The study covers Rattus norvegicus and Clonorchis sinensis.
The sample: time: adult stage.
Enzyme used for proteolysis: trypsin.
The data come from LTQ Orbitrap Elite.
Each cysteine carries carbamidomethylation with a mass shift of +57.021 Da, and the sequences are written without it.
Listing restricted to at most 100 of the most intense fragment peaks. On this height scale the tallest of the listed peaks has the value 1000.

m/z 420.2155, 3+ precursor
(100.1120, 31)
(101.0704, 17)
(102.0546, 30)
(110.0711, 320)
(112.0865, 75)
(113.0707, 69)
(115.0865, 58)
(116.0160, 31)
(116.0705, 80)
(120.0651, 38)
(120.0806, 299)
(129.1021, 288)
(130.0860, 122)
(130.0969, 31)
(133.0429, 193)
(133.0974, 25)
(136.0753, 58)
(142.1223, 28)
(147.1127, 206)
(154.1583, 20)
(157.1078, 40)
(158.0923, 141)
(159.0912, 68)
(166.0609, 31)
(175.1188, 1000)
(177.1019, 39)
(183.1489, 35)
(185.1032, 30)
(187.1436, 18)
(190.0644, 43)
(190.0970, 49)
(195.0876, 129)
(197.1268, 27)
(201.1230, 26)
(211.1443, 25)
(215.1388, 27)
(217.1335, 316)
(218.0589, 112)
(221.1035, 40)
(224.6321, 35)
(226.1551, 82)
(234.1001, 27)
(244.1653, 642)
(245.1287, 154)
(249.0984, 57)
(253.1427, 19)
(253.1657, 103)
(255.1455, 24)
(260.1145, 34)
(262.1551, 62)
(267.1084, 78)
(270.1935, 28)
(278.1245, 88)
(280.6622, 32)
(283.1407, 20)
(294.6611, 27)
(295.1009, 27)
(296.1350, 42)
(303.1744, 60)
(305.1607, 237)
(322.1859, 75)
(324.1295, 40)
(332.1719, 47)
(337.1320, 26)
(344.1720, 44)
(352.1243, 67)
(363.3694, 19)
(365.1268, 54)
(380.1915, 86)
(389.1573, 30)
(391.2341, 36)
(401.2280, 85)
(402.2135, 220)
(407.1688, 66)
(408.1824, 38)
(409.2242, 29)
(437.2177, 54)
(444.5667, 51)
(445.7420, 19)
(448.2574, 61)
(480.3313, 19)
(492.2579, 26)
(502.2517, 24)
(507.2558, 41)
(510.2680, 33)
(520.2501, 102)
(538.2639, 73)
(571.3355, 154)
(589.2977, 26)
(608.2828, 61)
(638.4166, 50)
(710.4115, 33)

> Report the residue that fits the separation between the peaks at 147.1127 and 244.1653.
A difference of 97.0526 is observed; it matches proline (P), residue mass 97.0528.

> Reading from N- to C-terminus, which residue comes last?
The residue is lysine (K).

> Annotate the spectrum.
imm E: 102.0546
imm H: 110.0711
imm F: 120.0806
y1-H2O: 129.1021
y1-NH3: 130.0860
imm C(cam): 133.0429
y1: 147.1127
a2: 215.1388
y4²⁺: 224.6321
y2-H2O: 226.1551
y2: 244.1653
y5-NH3²⁺: 296.1350
internal EHG: 324.1295
internal CGF: 365.1268
b3: 380.1915
y3: 391.2341
b4: 437.2177
y4: 448.2574
a5: 510.2680
b5-H2O: 520.2501
b5: 538.2639
y5: 608.2828

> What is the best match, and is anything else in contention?
LEHGTICGFPK
Conf.: 99%
Lower-ranked matches: none

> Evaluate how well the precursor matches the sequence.
The theoretical m/z is 420.2131, which gives an error of +5.6 ppm.

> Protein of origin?
glutamate dehydrogenase [NAD(P)(+)] (CLF_110991, G7YLC0, Clonorchis sinensis), residues 348 to 358 (not unique: other genes encoding it, 2).